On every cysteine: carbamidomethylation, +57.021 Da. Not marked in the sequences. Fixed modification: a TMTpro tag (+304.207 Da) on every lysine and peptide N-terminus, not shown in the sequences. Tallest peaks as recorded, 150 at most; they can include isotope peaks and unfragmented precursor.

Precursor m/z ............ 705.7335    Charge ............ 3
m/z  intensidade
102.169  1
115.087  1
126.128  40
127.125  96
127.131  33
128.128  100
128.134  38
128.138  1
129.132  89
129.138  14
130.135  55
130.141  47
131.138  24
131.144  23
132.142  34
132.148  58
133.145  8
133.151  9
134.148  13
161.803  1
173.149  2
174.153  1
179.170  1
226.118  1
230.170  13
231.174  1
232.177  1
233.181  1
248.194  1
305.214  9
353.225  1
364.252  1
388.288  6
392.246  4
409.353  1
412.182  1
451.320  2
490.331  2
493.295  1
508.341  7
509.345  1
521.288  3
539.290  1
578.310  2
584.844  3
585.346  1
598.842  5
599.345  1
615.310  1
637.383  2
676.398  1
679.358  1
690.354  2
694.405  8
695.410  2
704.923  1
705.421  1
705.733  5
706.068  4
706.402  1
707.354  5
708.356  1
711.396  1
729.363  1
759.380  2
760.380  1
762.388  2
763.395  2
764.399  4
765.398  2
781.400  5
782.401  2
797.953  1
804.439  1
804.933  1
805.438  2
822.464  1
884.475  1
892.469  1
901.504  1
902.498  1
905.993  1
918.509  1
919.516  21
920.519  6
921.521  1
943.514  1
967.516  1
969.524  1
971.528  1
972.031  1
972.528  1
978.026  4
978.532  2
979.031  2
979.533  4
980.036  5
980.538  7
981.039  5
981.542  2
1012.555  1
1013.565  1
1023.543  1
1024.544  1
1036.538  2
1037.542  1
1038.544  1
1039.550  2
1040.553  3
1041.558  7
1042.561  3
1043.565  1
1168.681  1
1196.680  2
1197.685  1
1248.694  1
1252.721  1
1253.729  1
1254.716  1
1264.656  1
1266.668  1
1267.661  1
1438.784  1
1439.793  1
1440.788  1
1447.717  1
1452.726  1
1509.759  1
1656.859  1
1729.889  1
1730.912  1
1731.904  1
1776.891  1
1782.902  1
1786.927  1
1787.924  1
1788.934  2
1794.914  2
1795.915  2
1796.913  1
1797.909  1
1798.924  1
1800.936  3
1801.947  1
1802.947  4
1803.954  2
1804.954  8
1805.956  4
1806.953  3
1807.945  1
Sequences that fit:
#1 SEGEGKPQGEGK (prob. 0.99)
Modifications: only the fixed ones; Molecular formula: C72[13C]21H154N18[15N]6O30; Calculated monoisotopic mass: 2114.1789 Da; Precursor error: -0.1 ppm; Intensity explained: 81%
Peak annotations:
mz,ion
451.320,y1
508.341,y2
637.383,y3
694.405,y4
822.464,y5
919.516,y6
797.953,y10(2+)
392.246,b1
521.288,b2
578.310,b3
707.354,b4
1196.680,b6
598.842,b6(2+)
711.396,b8(2+)
490.331,y2-H2O
676.398,y4-H2O
805.438,y5-NH3
901.504,y6-H2O
364.252,a1
493.295,a2
679.358,a4
1168.681,a6
705.733,precursor(3+)
412.182,int. PQGE
305.214,tag ion
126.128,tag reporter
127.125,tag reporter
127.131,tag reporter
128.128,tag reporter
128.134,tag reporter
128.138,tag reporter
129.132,tag reporter
129.138,tag reporter
130.135,tag reporter
130.141,tag reporter
131.138,tag reporter
131.144,tag reporter
132.142,tag reporter
132.148,tag reporter
133.145,tag reporter
133.151,tag reporter
134.148,tag reporter
509.345,y2 13C
599.345,b6(2+) 13C
695.410,y4 13C
706.068,precursor(3+) 13C
706.402,precursor(3+) 13C2
708.356,b4 13C
920.519,y6 13C
921.521,y6 13C2
1197.685,b6 13C

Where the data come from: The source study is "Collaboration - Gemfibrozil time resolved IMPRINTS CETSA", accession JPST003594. Taxon: Homo sapiens. Recorded for this sample: strain: PC3; fraction: 7. The sample was digested using trypsin. Instrument and fragmentation method: Q Exactive, HCD.